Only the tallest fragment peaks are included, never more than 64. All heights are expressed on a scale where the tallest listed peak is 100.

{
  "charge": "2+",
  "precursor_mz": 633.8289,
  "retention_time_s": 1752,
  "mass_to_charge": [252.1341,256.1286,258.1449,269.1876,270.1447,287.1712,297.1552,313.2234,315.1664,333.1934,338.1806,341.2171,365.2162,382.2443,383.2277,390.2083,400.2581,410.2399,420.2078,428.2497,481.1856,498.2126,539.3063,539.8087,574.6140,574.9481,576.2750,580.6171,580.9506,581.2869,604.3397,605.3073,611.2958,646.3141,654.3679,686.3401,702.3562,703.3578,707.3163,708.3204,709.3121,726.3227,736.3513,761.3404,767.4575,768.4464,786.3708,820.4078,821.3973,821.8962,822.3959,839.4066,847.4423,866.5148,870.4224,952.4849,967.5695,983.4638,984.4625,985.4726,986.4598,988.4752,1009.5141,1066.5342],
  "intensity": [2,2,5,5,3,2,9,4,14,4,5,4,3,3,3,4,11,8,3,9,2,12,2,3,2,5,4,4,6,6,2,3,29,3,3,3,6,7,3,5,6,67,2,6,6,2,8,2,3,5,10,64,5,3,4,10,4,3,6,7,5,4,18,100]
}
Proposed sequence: SLGGLIDLC(cam)YR [99%]
Molecular formula: C55H91N15O17S
Mass error: -0.4 ppm
Explained intensity: 67%
Backbone bonds with an ion: 8 of 10
Observed mass: 1265.643 Da
Stretches of unproven order: S1-L2, Y10-R11
Ion assignments: {"y2": 338.1806, "y3": 498.2126, "y4": 611.2958, "y5": 726.3227, "y6": 839.4066, "y6++": 420.2078, "y7": 952.4849, "y8": 1009.5141, "y9": 1066.5342, "b3": 258.1449, "b4": 315.1664, "b5": 428.2497, "y3-NH3": 481.1856, "y6-H2O": 821.3973, "b4-H2O": 297.1552, "b5-H2O": 410.2399, "a4": 287.1712, "a5": 400.2581, "internal-LGGL": 341.2171}
Likely co-fragmented peptide: KQPSFNPIYIMADSGAR, 3+, precursor 632.32. Ions: y4 390.2083, y6 576.2750, b6 702.3562, y7 707.3163, y9 983.4638

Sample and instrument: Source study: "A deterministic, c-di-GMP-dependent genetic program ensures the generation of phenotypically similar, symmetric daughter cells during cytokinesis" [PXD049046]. Species: Myxococcus xanthus. Experimental condition: material: cells; treatment: biotin 100 µM and cephalexin 35 µg/ml; time: 4 h; medium: 1% CTT liquid medium; extract: streptavidin enrichment of biotinylated proteins, on-bead tryptic digest. Protease for the digest: trypsin. MS/MS on Orbitrap Exploris 480, fragmentation by HCD.